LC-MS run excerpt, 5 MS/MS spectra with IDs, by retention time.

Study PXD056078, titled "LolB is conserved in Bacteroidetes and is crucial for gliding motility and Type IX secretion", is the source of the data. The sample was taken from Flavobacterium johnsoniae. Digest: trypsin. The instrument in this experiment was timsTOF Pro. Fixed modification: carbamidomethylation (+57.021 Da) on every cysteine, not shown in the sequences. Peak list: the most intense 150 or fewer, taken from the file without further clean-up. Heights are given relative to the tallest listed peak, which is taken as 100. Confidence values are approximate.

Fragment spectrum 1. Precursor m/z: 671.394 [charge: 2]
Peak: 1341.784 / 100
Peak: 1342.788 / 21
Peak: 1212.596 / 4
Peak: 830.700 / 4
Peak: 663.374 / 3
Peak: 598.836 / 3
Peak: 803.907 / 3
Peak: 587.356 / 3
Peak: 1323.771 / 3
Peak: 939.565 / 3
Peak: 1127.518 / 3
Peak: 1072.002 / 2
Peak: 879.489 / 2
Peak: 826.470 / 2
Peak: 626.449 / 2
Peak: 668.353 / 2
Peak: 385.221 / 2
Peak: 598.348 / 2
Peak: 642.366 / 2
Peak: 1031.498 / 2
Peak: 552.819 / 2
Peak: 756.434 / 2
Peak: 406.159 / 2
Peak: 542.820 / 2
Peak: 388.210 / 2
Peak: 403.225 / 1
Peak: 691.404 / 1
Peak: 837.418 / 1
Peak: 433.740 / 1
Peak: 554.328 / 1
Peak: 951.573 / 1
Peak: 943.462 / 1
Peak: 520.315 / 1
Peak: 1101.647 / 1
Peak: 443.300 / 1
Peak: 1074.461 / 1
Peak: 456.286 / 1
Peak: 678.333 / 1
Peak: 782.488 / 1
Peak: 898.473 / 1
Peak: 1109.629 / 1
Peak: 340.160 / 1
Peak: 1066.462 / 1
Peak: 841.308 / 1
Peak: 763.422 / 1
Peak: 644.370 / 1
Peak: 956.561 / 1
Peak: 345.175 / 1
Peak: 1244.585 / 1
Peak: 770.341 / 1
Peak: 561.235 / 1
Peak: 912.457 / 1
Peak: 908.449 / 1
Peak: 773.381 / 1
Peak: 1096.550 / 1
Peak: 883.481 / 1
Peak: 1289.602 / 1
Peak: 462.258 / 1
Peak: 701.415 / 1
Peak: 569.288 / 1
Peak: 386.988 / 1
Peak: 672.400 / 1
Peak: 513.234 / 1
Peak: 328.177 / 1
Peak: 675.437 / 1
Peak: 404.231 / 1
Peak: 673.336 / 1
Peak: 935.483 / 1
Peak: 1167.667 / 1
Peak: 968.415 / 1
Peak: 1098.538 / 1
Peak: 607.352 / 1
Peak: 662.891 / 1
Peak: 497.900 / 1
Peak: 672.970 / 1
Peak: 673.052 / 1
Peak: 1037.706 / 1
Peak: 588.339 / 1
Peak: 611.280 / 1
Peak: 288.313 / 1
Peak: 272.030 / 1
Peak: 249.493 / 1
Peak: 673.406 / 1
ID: RIDKEIALGAQK (0.90)
Theoretical neutral mass: 1340.7776 Da | Protein's organism: Flavobacterium johnsoniae | Stretches of unproven order: R1-D3, K4-E5, G9-Q11
Peak annotations: 403.225 y4, 587.356 y6, 385.221 b3, 642.366 b5, 826.470 b7, 939.565 b8, 598.348 b11^2+, 1167.667 y11-H2O, 662.891 prec-NH3^2+, 1341.784 prec, 404.231 y4 M+1, 1342.788 prec M+1

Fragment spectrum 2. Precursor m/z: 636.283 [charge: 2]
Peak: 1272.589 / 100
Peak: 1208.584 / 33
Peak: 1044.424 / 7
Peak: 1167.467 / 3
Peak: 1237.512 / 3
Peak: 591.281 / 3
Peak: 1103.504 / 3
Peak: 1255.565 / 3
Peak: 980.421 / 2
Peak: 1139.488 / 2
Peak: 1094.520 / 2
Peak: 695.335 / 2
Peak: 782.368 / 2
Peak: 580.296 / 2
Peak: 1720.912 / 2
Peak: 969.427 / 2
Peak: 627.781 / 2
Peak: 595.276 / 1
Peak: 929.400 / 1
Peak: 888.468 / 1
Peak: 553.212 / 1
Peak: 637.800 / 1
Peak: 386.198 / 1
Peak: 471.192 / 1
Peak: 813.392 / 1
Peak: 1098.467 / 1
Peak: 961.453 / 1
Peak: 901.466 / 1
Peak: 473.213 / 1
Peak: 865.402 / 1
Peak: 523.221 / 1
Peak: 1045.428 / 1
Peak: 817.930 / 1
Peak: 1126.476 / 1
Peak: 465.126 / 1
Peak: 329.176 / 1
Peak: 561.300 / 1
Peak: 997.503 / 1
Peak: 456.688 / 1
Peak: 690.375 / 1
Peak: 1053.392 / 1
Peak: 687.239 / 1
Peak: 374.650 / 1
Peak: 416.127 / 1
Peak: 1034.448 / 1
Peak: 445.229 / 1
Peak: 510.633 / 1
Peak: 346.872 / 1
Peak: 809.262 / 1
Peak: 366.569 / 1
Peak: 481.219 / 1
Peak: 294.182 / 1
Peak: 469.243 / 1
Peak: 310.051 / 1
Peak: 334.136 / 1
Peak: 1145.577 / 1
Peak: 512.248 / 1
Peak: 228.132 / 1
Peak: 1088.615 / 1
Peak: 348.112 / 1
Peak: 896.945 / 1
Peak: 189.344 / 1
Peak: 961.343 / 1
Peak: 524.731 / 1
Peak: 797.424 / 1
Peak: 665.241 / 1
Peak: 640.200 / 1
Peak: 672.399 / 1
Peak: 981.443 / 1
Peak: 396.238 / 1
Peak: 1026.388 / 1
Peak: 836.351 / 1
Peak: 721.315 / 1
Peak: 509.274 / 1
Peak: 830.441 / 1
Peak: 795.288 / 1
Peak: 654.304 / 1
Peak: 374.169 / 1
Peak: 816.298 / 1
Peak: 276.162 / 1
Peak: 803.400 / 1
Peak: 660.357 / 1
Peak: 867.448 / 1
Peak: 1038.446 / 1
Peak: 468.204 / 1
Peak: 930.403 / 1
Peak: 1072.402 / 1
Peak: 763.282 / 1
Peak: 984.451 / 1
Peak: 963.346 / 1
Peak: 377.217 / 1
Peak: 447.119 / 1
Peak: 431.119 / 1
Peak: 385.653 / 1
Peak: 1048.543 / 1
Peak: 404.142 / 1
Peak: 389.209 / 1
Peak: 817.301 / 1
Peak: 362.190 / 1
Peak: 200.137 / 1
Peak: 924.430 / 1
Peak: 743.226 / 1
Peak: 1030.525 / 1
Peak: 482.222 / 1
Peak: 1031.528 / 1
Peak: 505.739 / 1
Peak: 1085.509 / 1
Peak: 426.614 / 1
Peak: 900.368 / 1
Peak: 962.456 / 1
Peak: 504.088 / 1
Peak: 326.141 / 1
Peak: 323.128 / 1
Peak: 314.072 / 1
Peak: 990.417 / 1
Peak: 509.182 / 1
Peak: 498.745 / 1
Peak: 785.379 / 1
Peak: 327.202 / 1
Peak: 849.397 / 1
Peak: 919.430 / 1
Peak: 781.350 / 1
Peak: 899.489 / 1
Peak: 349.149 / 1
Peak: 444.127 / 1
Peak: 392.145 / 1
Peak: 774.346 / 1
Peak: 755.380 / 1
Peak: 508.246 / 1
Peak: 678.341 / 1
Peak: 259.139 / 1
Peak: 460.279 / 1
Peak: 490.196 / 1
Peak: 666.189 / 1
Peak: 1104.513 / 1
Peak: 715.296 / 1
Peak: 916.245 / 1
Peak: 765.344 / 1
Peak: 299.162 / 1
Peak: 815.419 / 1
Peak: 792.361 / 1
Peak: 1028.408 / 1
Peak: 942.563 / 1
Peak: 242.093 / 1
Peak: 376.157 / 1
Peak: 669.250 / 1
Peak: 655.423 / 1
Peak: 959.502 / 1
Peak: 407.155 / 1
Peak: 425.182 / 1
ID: NLDM(ox)SDANTFK (0.90)
Theoretical neutral mass: 1270.5500 Da | Protein's organism: Flavobacterium johnsoniae | Stretches of unproven order: N1-L2, D6-A7, N8-T9, F10-K11
Peak annotations: 294.182 y2, 509.274 y4, 695.335 y6, 782.368 y7, 929.400 y8, 1044.424 y9, 228.132 b2, 490.196 b4, 763.282 b7, 377.217 y3-H2O, 765.344 y7-NH3, 865.402 y8-CH4SO, 456.688 y8-NH3^2+, 1139.488 y10-H2O, 326.141 b3-NH3, 961.343 b9-NH3, 200.137 a2, 627.781 prec-NH3^2+, 930.403 y8 M+1, 1045.428 y9 M+1

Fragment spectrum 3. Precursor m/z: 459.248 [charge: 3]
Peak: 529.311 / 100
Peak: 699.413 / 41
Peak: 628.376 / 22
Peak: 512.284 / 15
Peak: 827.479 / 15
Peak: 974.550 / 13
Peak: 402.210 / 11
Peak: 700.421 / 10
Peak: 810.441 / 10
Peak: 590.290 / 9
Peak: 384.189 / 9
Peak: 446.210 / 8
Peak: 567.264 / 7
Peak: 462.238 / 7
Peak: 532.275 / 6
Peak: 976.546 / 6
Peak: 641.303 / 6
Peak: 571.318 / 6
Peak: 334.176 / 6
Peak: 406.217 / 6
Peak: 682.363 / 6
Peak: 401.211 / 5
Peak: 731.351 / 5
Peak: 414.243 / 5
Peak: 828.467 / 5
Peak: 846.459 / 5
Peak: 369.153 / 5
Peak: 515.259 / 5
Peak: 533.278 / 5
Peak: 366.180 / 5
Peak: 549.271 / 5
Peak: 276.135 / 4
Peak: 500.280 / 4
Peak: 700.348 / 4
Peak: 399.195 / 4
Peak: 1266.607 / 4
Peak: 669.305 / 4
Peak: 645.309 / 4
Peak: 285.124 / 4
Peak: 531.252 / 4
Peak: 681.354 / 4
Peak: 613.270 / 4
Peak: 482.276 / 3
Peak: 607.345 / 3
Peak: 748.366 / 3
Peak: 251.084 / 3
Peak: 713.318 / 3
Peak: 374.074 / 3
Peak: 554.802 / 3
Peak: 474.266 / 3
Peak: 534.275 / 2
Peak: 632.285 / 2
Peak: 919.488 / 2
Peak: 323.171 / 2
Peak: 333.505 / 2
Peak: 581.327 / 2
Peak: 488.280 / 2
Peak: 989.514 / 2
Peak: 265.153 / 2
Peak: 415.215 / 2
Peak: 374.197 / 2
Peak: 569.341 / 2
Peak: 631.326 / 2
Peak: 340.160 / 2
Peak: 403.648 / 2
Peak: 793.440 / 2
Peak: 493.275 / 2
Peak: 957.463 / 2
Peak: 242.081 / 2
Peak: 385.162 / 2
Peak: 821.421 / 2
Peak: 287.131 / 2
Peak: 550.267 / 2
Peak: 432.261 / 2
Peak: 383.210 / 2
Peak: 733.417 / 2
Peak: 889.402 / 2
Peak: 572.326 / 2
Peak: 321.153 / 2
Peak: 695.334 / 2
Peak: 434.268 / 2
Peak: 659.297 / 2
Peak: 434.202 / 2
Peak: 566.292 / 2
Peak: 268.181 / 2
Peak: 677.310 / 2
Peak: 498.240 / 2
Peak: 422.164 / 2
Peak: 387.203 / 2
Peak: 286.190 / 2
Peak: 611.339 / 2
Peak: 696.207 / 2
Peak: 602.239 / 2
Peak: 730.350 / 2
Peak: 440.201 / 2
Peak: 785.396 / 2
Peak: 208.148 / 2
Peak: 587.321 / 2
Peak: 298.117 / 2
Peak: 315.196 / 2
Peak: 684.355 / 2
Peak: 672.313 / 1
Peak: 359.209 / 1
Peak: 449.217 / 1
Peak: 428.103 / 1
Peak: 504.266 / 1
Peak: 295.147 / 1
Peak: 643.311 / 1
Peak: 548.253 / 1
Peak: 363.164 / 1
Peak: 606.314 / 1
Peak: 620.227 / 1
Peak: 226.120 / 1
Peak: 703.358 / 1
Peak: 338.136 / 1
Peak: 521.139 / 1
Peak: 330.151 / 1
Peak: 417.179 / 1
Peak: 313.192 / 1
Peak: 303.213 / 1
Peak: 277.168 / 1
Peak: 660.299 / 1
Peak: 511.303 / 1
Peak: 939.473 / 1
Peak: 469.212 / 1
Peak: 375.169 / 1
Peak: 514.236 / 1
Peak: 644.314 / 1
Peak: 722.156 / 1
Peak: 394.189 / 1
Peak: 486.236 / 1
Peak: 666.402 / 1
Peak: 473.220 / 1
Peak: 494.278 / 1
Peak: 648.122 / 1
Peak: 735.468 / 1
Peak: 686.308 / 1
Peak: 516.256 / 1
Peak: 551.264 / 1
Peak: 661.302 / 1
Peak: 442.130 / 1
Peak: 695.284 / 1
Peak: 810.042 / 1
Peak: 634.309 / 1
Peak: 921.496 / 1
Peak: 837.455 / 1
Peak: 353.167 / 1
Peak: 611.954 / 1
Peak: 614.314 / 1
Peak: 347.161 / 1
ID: SQSVFQAVPERK (0.99)
Theoretical neutral mass: 1374.7256 Da | Protein's organism: Flavobacterium johnsoniae | Stretches of unproven order: S1-V4, R11-K12
Peak annotations: 303.213 y2, 432.261 y3, 529.311 y4, 628.376 y5, 699.413 y6, 827.479 y7, 414.243 y7^2+, 974.550 y8, 549.271 b5, 748.366 b7, 286.190 y2-NH3, 511.303 y4-H2O, 512.284 y4-NH3, 810.441 y7-NH3, 285.124 b3-H2O, 384.189 b4-H2O, 531.252 b5-H2O, 730.350 b7-H2O, 731.351 b7-NH3, 606.314 b11-H2O^2+, 276.135 int(FQ), 334.176 int(SVF), 462.238 int(QSVF), 482.276 int(VPER), 700.421 y6 M+1

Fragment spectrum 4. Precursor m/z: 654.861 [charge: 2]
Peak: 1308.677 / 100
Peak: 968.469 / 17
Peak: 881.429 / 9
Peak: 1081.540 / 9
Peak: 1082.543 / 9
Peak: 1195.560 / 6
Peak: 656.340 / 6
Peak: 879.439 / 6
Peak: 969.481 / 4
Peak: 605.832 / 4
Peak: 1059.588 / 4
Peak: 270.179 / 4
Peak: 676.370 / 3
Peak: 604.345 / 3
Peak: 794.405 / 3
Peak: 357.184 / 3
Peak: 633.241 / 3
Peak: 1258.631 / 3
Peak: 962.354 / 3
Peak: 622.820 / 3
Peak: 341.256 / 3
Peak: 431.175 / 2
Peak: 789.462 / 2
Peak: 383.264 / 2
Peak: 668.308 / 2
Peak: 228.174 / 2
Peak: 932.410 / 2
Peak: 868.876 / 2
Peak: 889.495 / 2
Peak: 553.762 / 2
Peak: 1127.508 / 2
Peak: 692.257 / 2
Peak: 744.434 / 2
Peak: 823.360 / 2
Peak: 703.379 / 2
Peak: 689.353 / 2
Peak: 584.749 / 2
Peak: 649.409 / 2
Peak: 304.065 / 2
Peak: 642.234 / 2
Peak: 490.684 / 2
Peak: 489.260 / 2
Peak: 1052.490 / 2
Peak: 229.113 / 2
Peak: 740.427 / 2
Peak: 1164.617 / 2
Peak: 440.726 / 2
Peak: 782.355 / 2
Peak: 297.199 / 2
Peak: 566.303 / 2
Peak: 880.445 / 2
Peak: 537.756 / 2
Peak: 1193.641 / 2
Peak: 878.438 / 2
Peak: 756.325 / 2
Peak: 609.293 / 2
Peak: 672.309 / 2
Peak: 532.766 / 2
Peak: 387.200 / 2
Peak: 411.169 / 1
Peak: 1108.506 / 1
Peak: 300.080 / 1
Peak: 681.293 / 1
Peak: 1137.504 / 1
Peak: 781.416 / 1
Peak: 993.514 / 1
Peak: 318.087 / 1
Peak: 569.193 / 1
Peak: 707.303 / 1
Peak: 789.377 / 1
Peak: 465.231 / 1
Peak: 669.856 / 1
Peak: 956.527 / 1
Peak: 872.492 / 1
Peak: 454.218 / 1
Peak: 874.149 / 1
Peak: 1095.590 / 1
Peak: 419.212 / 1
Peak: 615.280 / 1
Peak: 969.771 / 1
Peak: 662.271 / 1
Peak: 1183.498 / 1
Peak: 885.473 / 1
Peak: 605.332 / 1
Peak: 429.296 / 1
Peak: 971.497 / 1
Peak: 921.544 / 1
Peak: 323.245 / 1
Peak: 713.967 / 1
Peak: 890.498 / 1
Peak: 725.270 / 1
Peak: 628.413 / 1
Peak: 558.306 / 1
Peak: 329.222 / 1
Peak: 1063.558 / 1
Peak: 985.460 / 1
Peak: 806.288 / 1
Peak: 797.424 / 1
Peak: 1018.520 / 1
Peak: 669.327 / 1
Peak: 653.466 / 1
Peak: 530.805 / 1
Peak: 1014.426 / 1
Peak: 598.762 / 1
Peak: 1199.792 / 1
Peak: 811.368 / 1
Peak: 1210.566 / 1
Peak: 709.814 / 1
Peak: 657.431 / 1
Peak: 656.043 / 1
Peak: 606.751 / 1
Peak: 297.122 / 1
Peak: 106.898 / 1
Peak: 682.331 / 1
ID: VKISSIDFTGNK (0.90)
Theoretical neutral mass: 1307.7085 Da | Stretches of unproven order: F8-K12
Peak annotations: 566.303 y5, 794.405 y7, 881.429 y8, 968.469 y9, 1081.540 y10, 605.332 y11^2+, 228.174 b2, 341.256 b3, 628.413 b6, 1063.558 y10-H2O, 532.766 y10-NH3^2+, 323.245 b3-H2O, 872.492 b8-H2O, 969.481 y9 M+1, 1082.543 y10 M+1

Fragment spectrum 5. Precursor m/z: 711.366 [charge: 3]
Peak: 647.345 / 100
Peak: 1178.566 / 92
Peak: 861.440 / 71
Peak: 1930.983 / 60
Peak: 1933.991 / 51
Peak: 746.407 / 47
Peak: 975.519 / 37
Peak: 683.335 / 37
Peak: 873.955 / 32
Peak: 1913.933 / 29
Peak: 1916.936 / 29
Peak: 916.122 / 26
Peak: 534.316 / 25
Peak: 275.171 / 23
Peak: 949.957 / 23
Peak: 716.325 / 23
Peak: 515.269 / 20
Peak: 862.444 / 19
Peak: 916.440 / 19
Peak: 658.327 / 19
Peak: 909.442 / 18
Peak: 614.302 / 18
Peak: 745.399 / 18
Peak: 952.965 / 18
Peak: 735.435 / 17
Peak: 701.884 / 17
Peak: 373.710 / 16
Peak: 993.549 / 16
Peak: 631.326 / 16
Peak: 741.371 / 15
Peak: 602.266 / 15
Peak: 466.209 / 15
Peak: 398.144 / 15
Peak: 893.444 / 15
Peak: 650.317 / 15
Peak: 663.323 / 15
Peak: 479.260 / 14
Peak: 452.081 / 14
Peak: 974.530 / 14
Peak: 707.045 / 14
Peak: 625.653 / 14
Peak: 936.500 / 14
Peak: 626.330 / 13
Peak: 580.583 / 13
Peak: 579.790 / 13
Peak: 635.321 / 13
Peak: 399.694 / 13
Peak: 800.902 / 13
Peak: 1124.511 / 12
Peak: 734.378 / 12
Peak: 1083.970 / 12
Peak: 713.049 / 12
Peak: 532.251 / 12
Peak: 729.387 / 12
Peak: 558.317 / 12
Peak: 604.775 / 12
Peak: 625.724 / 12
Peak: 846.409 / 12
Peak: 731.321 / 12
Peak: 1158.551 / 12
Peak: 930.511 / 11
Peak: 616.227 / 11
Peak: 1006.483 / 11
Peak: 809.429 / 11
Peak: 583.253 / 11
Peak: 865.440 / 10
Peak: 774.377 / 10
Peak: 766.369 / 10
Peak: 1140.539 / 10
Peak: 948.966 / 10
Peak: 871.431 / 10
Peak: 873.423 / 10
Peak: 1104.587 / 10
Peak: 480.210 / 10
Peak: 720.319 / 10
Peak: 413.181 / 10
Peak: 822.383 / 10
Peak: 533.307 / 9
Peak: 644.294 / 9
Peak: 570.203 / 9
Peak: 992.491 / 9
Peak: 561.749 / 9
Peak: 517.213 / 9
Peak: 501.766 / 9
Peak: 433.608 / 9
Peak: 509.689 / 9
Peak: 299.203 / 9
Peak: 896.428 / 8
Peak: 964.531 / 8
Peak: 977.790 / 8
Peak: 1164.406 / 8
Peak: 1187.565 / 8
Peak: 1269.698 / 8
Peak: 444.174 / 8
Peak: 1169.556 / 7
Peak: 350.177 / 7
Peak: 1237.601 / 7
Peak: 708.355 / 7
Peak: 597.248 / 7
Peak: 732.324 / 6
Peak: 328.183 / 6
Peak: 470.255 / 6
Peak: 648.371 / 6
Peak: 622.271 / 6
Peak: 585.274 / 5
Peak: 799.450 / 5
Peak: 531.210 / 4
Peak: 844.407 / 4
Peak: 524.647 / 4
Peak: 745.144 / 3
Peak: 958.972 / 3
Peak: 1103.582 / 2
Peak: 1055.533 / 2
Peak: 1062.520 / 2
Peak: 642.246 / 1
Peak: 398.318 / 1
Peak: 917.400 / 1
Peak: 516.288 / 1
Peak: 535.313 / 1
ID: SIGQEESKGIEIDVNGSITR (0.99)
Theoretical neutral mass: 2131.0757 Da | Protein's organism: Flavobacterium johnsoniae | Stretches of unproven order: S1-G3, K8-G9, G16-R20
Peak annotations: 533.307 y5, 647.345 y6, 746.407 y7, 373.710 y7^2+, 861.440 y8, 974.530 y9, 1103.582 y10, 809.429 y15^2+, 873.955 y16^2+, 625.653 y17^3+, 644.294 b6, 731.321 b7, 916.440 b9, 515.269 b10^2+, 1158.551 b11, 579.790 b11^2+, 516.288 y5-NH3, 729.387 y7-NH3, 844.407 y8-NH3, 479.260 y9-NH3^2+, 800.902 y15-NH3^2+, 865.440 y16-NH3^2+, 1913.933 y18-H2O, 1140.539 b11-H2O, 734.378 b14-H2O^2+, 444.174 int(GQEE), 732.324 b7 M+1, 862.444 y8 M+1